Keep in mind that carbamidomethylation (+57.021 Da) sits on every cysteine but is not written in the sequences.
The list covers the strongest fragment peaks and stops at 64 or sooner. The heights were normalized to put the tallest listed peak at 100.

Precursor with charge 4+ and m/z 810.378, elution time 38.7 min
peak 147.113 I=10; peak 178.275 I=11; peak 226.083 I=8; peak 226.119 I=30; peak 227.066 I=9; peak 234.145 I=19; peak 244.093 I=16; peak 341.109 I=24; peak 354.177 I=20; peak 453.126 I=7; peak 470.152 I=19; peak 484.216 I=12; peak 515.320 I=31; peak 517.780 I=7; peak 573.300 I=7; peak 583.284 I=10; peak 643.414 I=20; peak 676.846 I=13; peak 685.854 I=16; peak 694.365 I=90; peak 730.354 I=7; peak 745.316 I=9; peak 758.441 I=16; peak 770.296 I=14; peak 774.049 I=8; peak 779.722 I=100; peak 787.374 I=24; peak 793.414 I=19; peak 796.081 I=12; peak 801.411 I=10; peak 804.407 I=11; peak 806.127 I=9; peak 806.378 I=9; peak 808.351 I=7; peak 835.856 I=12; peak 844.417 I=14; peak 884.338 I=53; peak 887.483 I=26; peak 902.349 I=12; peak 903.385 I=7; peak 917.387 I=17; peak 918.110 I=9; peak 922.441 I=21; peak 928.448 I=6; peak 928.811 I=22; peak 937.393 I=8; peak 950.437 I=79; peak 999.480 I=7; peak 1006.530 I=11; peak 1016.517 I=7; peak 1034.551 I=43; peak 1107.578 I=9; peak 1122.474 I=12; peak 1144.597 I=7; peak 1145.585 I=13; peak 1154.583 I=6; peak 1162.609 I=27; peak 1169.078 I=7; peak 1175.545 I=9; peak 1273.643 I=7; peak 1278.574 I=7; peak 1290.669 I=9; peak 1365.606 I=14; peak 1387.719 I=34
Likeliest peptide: QDNESNVDPRDDVFGYPQQFEDKPALSK
Conf.: near certain
Mods: none | Formula: C140H208N38O51 | Bonds covered: 14 of 27 | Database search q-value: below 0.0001 | Protein's organism: Homo sapiens | Measured neutral mass: 3237.483 Da
What each peak is:
y1	147.113
b2-18	226.083
int PQ	226.119
b2-17	227.066
y2	234.145
b2	244.093
b3-17	341.109
int PQQ	354.177
b4-17	470.152
int DPRD	484.216
y5	515.320
y9^2	517.780
y10-17^2	573.300
int PRDDV	583.284
y6	643.414
y12-17^2	685.854
y12^2	694.365
int PRDDVF	730.354
int PQQFED	745.316
y7	758.441
b7-17	770.296
y20^3	779.722
y14^2	804.407
prec-17^4	806.127
prec-17^4 iso1	806.378
b15-18^2	835.856
b8-18	884.338
y8	887.483
b8	902.349
b16-18^2	917.387
y24^3	918.110
y9	1034.551
y10-18	1144.597
y10-17	1145.585
y10	1162.609
y20^2	1169.078
y11-17	1273.643
y11	1290.669
y12	1387.719

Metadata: Organisms in this study: Homo sapiens and Mus musculus. Sample conditions: genotype: JMJD5 wild type. The protease here was trypsin. Precursors were fragmented using HCD; instrument: Orbitrap Fusion Lumos.